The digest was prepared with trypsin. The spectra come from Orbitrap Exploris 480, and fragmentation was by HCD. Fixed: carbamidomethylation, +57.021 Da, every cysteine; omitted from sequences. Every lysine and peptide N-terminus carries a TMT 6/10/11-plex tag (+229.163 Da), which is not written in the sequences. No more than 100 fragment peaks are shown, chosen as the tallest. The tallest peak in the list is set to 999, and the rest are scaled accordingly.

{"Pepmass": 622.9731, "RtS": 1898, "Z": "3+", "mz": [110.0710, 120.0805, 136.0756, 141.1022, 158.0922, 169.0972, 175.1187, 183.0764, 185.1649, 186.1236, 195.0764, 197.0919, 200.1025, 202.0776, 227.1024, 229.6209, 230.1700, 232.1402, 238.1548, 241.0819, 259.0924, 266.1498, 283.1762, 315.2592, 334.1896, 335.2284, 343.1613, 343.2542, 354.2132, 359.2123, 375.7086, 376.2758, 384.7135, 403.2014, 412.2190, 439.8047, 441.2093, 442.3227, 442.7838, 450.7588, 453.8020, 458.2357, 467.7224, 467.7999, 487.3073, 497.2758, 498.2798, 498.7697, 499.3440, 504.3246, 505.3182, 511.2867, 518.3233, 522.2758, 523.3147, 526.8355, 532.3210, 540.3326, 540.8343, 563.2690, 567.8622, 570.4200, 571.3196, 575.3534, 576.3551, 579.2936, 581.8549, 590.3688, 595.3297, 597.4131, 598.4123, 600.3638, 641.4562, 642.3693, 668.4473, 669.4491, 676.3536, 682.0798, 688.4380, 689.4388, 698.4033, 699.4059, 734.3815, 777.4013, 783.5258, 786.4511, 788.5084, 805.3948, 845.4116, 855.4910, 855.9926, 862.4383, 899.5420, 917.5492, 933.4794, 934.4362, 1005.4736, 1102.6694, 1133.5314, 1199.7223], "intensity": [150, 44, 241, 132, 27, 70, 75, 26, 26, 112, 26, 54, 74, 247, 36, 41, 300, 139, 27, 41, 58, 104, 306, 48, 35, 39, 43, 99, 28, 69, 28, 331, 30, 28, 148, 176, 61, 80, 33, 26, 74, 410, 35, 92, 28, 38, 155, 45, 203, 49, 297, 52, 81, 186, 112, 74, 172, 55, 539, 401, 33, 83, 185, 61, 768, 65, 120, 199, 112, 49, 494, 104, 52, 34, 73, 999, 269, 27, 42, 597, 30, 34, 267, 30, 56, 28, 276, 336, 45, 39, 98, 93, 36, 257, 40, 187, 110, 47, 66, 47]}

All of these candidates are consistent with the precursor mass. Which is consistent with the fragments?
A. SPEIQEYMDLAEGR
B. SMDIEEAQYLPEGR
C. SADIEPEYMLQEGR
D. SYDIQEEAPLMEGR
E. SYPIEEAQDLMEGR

B (SMDIEEAQYLPEGR).

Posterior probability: 99%
Peak identities:
136.0756: immonium Y
158.0922: y1-NH3
175.1187: y1
229.6209: y4^2
230.1700: intact tag
232.1402: y2
441.2093: y4-NH3
458.2357: y4
563.2690: b3
571.3196: y5
676.3536: b4
734.3815: y6
777.4013: a5
805.3948: b5
845.4116: y7-NH3
862.4383: y7
933.4794: y8
934.4362: b6
1005.4736: b7
1133.5314: b8